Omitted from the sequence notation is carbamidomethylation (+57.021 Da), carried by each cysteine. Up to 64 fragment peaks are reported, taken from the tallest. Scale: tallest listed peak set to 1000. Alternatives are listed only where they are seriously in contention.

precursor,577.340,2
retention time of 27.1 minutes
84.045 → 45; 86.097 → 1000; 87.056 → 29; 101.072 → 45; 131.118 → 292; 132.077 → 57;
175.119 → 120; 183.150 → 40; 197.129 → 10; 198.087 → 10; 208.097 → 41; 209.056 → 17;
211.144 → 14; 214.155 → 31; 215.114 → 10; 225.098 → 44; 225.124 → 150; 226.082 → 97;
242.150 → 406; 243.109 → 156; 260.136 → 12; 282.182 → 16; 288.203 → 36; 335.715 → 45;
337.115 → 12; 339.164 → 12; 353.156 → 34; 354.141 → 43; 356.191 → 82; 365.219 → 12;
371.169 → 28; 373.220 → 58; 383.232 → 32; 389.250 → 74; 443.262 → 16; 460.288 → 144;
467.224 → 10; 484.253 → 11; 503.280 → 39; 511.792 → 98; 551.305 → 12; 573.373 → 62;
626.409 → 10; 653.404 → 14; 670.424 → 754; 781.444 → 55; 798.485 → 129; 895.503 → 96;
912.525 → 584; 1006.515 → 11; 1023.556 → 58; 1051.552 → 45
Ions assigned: 175.119 -> y1+ +R | 288.203 -> y2+ +L | 389.250 -> y3+ +T | 460.288 -> y4+ +A | 573.373 -> y5+ +I | 670.424 -> y6+ +P | 335.715 -> y6++ | 798.485 -> y7+ +Q | 912.525 -> y8+ +N | 242.150 -> b2+ +IQ | 356.191 -> b3+ +N | 484.253 -> b4+ +Q | 443.262 -> y4-NH3+ | 653.404 -> y6-NH3+ | 895.503 -> y8-NH3+ | 1023.556 -> y9-NH3+ | 511.792 -> y9-H2O++ | 225.124 -> b2-NH3+ | 339.164 -> b3-NH3+ | 467.224 -> b4-NH3+ | 214.155 -> a2+ | 183.150 -> internal PI-CO | 211.144 -> internal PI | 215.114 -> internal QN-CO | 243.109 -> internal QN | 282.182 -> internal PIA | 371.169 -> internal QNQ | 383.232 -> internal PIAT | 84.045 -> imm. Q-NH3 | 86.097 -> imm. L/I | 87.056 -> imm. N | 101.072 -> imm. Q
Best match: IQNQPIATLR
Confidence: confident
Mods: none; Elemental formula: C50H88N16O15; Matched intensity: 83%; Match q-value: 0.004; Source protein: Uncharacterized protein C17orf78 homolog (Gm11437, Q5QR91); Neutral mass: 1152.665 Da; Specificity: one end was not made by the enzyme; Residues the ladder does not order: I1-Q2

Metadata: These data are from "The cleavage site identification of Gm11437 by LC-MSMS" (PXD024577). This sample is of Mus musculus origin. The sample: strain: Sf9 cells; material: purified protein from culture medium (gel band); genotype: expression of mouse Gm11437-FLAG-His; extract: in-gel digestion. The protein sample was treated with trypsin for digestion. MS/MS acquired on Q Exactive.